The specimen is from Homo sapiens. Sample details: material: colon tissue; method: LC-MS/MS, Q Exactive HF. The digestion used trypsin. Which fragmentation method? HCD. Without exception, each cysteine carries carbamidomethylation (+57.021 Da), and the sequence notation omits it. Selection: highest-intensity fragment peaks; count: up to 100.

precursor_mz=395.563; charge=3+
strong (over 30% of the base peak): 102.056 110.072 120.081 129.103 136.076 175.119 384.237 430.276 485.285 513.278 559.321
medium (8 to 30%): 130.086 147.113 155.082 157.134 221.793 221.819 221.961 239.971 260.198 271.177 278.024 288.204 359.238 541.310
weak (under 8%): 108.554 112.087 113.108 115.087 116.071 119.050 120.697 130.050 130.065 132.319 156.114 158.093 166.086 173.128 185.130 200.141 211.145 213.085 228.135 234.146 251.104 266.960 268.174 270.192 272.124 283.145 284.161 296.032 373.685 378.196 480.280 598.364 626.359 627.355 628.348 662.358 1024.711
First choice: RLNEIEAALR, probability 99%
PTMs: none
Elemental formula: C50H89N17O16
Calculated monoisotopic mass: 1183.6673 Da
Protein: [F-actin]-monooxygenase MICAL1 (MICAL1, Q8TDZ2)
Taxon: Homo sapiens
Measured neutral mass: 1183.667 Da
Order taken from the database: R1-L2
Matched peaks:
imm E 102.06
imm R-NH3 112.09
y1-NH3 158.09
y1 175.12
b2 270.19
y2-NH3 271.18
int EAA 272.12
y2 288.20
y3 359.24
b3 384.24
y4 430.28
a4 485.29
b4 513.28
y5-H2O 541.31
y5 559.32
a5 598.36
b5 626.36